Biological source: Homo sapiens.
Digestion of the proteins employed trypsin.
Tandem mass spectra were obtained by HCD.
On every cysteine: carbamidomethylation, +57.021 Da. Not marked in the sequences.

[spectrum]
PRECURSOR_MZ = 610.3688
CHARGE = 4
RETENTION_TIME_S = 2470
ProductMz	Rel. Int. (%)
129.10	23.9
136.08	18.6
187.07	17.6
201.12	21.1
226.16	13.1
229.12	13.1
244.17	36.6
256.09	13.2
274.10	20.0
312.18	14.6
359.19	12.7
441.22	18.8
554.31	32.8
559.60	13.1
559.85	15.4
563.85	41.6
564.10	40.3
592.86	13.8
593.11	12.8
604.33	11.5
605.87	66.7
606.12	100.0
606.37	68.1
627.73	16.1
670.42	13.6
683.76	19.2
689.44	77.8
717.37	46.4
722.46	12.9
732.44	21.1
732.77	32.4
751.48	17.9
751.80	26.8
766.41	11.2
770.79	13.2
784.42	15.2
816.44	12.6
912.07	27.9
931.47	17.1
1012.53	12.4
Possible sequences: {"ADSVGKLVTVRGIVTRVSEVKPK": "fairly high"}
Error: +3.3 ppm; Protein: DNA replication licensing factor MCM7 (MCM7, P33993); Location: 154-176; Protein's organism: Homo sapiens; Order not fixed by the main ion series: A1-D2, L7-K21, P22-K23
Peak identities:
y1-H2O: 129.10
b2: 187.07
VT internal: 201.12
y2-H2O: 226.16
y2: 244.17
b3-H2O: 256.09
b3: 274.10
y21^4+: 563.85
y21^4+ isotope: 564.10
precursor-H2O^4+: 605.87
precursor-NH3^4+: 606.12
precursor-NH3^4+ isotope: 606.37
y17^3+: 627.73
y18^3+: 670.42
y19^3+: 689.44
y20^3+: 722.46
b21^3+: 732.44
b21^3+ isotope: 732.77
Likely also present: EVVNKDVLDVYIEHR [z=3] - b2 229.12, y2 312.18, y3 441.22, y4 554.31, y5 717.37, b7 784.42, y6 816.44, y7 931.47, b9 1012.53